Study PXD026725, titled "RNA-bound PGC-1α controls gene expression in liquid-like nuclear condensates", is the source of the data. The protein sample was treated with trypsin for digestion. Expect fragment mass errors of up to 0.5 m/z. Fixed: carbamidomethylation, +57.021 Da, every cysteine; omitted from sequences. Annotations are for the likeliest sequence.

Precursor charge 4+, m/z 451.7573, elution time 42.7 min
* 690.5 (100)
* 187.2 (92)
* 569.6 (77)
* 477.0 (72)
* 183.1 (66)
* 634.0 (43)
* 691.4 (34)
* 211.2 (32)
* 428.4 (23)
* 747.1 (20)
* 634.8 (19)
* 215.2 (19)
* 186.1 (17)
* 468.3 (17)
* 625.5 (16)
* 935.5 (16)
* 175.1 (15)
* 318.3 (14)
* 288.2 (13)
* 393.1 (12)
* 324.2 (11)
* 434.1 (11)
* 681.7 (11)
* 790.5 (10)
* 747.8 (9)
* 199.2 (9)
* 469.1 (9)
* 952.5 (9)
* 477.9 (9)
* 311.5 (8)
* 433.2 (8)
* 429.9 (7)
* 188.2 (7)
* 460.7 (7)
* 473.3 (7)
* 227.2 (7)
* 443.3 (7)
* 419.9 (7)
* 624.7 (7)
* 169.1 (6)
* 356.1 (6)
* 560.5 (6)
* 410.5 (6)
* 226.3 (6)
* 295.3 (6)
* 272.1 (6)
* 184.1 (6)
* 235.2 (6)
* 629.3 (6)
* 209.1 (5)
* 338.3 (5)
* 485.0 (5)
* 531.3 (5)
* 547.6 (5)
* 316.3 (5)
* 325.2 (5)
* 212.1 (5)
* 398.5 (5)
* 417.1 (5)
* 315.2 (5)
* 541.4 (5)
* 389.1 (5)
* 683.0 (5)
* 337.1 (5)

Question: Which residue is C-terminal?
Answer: R, that is, arginine.

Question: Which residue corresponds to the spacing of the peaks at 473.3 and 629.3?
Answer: The residue mass of arginine (R) is 156.1, which matches the gap of 156.0.

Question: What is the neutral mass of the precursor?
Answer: First m/z − 1.00728, then × 4: 1803.000 Da.

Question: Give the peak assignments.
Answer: [(175.1, "y1"), (473.3, "y4"), (629.3, "y5"), (428.4, "y7^2"), (952.5, "y8"), (477.0, "y8^2"), (318.3, "y8^3"), (569.6, "y10^2"), (634.0, "y11^2"), (690.5, "y12^2"), (747.1, "y13^2"), (215.2, "b2"), (272.1, "y2-NH3"), (935.5, "y8-NH3"), (187.2, "a2")]

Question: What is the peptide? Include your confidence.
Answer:
- TLPILEGKPPERPSNR - very strong

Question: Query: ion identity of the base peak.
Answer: At m/z 690.5: y12^2, corresponding to the last 12 residues (LEGKPPERPSNR), charge 2+.